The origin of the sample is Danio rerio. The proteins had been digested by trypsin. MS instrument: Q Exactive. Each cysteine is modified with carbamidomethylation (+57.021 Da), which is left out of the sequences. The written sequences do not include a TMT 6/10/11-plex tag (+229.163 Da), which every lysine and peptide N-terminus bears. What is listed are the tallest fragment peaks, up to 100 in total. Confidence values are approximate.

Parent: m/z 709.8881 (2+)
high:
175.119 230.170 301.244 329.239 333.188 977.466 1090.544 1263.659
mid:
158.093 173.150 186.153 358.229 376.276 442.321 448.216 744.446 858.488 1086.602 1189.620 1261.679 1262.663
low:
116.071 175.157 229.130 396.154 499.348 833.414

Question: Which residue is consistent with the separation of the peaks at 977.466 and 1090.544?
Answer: A residue mass of 113.084, that of leucine or isoleucine (L/I), matches the observed gap of 113.078.

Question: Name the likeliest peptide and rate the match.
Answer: VIGSGTNLDSAR
How sure: 99%

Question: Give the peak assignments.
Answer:
- 175.12: y1
- 333.19: y3
- 448.22: y4
- 833.41: y8
- 977.47: y10
- 1090.54: y11
- 329.24: b1
- 442.32: b2
- 499.35: b3
- 744.45: b6
- 858.49: b7
- 1086.60: b9
- 158.09: y1-NH3
- 229.13: y2-NH3
- 301.24: a1
- 230.17: cleaved tag

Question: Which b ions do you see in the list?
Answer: b1, b2, b3, b6, b7 and b9.

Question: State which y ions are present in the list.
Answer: y1, y3, y4, y8, y10 and y11.

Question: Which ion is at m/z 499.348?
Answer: The peak at m/z 499.348 comes from b3, that is, the first 3 residues (VIG), charge 1+.

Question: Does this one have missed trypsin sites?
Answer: No, none.